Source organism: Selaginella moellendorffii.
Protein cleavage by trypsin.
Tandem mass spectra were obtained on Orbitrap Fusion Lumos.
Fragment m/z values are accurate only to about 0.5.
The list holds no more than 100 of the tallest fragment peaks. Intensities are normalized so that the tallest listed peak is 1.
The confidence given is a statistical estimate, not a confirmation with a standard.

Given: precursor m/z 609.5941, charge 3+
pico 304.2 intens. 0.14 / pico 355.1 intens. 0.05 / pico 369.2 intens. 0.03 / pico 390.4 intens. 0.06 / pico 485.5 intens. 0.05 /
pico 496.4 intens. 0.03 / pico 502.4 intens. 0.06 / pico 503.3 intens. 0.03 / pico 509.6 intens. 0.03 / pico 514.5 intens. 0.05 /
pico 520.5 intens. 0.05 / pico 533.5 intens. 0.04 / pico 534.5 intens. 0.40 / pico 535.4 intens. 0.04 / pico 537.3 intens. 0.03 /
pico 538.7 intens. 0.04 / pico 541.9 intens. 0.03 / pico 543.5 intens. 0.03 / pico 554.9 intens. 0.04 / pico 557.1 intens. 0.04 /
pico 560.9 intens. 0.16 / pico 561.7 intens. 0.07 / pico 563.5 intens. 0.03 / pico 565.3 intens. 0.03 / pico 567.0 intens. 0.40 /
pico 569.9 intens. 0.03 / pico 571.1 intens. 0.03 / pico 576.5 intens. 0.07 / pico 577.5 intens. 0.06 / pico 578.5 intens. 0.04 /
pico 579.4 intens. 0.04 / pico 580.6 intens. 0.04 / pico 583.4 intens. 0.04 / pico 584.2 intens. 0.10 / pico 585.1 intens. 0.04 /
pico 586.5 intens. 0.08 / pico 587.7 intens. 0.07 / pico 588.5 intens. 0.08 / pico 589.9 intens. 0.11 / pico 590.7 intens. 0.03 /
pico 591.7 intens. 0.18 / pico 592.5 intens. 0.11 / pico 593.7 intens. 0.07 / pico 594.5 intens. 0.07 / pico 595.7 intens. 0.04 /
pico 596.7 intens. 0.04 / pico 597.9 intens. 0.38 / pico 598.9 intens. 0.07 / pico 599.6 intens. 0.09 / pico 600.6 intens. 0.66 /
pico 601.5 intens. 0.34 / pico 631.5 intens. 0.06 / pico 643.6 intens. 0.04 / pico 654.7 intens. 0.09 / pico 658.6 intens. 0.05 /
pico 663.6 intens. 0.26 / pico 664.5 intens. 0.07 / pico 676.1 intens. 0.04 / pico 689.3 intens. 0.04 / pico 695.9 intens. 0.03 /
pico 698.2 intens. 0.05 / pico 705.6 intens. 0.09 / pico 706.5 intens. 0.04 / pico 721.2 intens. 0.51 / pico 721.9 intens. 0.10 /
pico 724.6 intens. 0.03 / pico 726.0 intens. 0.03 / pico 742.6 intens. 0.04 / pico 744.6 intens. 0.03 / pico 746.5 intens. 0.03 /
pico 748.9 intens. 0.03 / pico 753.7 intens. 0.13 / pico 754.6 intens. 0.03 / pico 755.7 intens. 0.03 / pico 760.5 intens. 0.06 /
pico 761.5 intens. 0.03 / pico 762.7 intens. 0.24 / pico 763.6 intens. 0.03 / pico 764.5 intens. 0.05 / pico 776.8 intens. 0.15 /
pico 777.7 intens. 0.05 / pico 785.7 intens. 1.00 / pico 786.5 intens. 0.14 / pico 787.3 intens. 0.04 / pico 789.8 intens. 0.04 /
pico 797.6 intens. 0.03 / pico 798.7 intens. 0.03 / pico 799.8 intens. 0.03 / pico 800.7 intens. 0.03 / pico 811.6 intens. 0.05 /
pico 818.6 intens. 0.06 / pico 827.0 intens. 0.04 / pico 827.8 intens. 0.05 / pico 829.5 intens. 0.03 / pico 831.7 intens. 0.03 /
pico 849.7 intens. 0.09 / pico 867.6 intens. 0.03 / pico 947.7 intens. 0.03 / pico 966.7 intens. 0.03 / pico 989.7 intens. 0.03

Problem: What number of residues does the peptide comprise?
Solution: Number of residues: 14.

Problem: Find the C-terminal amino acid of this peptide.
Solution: Arginine, R.

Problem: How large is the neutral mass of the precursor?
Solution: It is 1825.760 Da, since (m/z − 1.00728) × 3 gives that value.

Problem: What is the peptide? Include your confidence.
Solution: [+42.0106]-SKEDEEFRDESEER 99%

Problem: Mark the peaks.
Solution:
* 304.2 = y2
* 534.5 = y8^2+
* 567.0 = y13^3+
* 589.9 = b9^2+ or y9-18^2+
* 663.6 = y10^2+
* 721.2 = y11^2+
* 753.7 = b12-18^2+ or b12-17^2+
* 762.7 = b12^2+
* 776.8 = y12-17^2+ or y12-18^2+
* 785.7 = y12^2+
* 849.7 = y13^2+

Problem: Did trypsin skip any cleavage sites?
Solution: The chain stayed uncut after K2 and R8, which makes 2.

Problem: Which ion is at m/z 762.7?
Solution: Peak at m/z 762.7, assigned b12^2+: the first 12 residues (SKEDEEFRDESE), charge 2+.